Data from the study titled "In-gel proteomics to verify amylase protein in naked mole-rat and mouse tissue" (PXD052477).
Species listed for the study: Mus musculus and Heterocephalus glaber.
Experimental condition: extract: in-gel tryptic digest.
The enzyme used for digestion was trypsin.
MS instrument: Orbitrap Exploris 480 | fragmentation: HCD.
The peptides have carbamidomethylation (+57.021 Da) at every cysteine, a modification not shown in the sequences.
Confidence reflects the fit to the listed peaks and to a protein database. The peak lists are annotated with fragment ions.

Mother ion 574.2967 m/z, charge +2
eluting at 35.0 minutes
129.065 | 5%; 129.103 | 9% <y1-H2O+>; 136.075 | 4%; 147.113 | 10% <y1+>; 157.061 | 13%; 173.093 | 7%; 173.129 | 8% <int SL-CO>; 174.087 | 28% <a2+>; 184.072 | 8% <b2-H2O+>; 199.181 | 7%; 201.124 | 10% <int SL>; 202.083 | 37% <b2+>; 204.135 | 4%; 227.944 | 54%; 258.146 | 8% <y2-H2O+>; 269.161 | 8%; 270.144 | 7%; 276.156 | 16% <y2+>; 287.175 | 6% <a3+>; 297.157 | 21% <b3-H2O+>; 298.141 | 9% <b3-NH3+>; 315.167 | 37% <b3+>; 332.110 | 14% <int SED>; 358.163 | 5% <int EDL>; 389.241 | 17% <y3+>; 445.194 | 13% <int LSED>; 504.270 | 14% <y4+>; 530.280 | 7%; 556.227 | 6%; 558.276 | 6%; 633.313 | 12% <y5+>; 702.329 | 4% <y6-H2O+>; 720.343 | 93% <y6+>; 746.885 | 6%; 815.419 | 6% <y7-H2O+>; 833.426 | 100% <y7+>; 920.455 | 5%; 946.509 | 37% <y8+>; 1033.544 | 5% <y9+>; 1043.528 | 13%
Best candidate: NSLLSEDLEK (confident)
Modified residues: none
Chemical formula: C48H82N12O20
Calculated monoisotopic mass: 1146.5768 Da
Cleavages seen: 9 of 9
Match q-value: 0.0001
Observed mass: 1146.579 Da
Order taken from the database: none